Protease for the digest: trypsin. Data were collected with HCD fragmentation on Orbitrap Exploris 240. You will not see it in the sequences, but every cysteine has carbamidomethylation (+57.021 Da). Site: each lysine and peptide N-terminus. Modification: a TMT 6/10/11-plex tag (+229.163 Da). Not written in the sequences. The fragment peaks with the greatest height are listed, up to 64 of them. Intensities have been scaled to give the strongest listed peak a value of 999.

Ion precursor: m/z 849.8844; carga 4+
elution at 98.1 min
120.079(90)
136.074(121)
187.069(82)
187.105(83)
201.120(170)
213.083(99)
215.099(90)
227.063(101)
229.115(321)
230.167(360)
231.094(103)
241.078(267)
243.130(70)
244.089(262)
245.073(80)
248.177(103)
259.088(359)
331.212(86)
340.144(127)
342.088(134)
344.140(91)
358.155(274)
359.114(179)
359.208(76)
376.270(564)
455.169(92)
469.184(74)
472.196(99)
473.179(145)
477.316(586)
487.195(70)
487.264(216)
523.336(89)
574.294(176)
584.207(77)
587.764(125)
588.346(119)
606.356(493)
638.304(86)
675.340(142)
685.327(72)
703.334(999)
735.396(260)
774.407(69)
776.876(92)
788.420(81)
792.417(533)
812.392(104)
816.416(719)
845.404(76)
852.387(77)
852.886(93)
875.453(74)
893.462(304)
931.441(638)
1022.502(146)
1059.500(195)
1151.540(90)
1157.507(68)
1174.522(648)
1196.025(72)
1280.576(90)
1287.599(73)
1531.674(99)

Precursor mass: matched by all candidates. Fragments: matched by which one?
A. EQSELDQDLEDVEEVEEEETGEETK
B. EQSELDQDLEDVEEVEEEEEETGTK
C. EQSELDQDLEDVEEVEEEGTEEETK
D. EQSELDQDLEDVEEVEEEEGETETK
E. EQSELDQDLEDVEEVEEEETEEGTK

Candidate A.

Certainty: high, 99%
Annotation: 376.270 is y1, 477.316 is y2, 606.356 is y3, 735.396 is y4, 792.417 is y5, 893.462 is y6, 1022.502 is y7, 1151.540 is y8, 1280.576 is y9, 359.208 is b1, 487.264 is b2, 574.294 is b3, 703.334 is b4, 816.416 is b5, 931.441 is b6, 1059.500 is b7, 1174.522 is b8, 1287.599 is b9, 1531.674 is b11, 588.346 is y3-H2O, 774.407 is y5-H2O, 875.453 is y6-H2O, 685.327 is b4-H2O, 1157.507 is b8-NH3, 331.212 is a1, 675.340 is a4, 788.420 is a5, 187.069 is GE internal, 187.105 is DV-CO internal, 201.120 is LD-CO internal, 213.083 is ET-H2O internal, 215.099 is DV internal, 227.063 is ED-H2O internal, 229.115 is LD internal, 231.094 is ET internal, 241.078 is EE-H2O internal, 243.130 is EL internal, 244.089 is DQ internal, 245.073 is ED internal, 259.088 is EE internal, 340.144 is ELD-H2O internal, 344.140 is EDV internal, 358.155 is ELD internal, 359.114 is DQD internal, 472.196 is LDQD internal, 473.179 is DLED internal, 487.195 is EEVE internal, 230.167 is cleaved tag